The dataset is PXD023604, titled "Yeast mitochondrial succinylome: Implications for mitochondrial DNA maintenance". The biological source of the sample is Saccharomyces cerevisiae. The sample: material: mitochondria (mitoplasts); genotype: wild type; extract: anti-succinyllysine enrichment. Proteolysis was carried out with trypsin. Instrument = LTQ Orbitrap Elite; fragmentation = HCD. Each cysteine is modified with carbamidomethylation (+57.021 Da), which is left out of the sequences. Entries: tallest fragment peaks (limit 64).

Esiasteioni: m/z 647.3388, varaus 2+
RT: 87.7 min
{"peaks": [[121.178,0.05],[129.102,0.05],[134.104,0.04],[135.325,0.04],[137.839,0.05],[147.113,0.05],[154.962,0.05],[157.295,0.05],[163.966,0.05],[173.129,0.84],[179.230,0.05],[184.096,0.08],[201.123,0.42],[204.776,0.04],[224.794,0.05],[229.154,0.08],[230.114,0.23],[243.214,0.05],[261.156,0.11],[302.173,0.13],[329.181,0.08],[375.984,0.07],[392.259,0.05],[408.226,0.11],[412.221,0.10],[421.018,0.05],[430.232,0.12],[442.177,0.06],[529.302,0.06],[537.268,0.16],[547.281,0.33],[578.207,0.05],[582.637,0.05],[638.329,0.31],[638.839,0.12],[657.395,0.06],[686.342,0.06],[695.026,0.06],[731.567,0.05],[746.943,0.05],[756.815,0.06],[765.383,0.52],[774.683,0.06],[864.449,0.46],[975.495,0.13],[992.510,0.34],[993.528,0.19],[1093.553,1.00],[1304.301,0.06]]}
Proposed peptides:
1. SITQVK(+100.02)EFNK (0.90)
Modified residues: succinylation on K6; Molecular formula: C57H92N14O20; Calculated monoisotopic mass: 1292.6612 Da; Mass error: +1.4 ppm; Cleavages seen: 8 of 9; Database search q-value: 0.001; From protein: MICOS complex subunit MIC60 (MIC60, P36112); Position in protein: 273-282; Observed mass: 1292.663 Da; Termini: one end was not made by the enzyme
Peaks accounted for:
* 147.113 = y1
* 261.156 = y2
* 408.226 = y3
* 537.268 = y4
* 765.383 = y5
* 864.449 = y6
* 992.510 = y7
* 1093.553 = y8
* 547.281 = y8 2+
* 201.123 = b2
* 302.173 = b3
* 430.232 = b4
* 529.302 = b5
* 129.102 = y1-H2O
* 412.221 = b4-H2O
* 173.129 = a2
* 638.329 = parent-H2O 2+
* 230.114 = int TQ
* 329.181 = int TQV